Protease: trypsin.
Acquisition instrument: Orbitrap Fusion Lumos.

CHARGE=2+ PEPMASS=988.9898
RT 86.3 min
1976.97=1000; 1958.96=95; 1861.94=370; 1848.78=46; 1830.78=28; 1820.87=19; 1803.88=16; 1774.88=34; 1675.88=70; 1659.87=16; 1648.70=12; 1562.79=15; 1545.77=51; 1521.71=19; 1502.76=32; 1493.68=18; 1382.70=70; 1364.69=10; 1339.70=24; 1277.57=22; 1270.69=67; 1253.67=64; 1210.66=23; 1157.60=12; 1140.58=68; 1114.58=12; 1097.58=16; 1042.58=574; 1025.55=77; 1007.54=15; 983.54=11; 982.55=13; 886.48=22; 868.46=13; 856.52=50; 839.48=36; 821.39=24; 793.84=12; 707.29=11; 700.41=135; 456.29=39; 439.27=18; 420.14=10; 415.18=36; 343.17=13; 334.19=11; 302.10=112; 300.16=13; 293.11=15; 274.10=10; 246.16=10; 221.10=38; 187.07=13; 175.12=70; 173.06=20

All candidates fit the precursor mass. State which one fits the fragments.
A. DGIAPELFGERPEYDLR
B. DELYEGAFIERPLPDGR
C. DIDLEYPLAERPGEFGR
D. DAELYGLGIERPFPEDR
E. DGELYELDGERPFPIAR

E, DGELYELDGERPFPIAR.

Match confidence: confident
Peak labels: 173.06 = b2, 175.12 = y1, 187.07 = internal GE, 246.16 = y2, 274.10 = a3, 293.11 = internal YE, 300.16 = internal GEL, 302.10 = b3, 343.17 = internal GER, 415.18 = b4, 439.27 = y4-NH3, 456.29 = y4, 700.41 = y6, 707.29 = b6, 856.52 = y7, 1025.55 = y9-NH3, 1042.58 = y9, 1140.58 = y10-NH3, 1157.60 = y10, 1253.67 = y11-NH3, 1270.69 = y11, 1277.57 = b11, 1382.70 = y12-NH3, 1545.77 = y13-NH3, 1562.79 = y13, 1675.88 = y14, 1861.94 = y16, 1976.97 = prec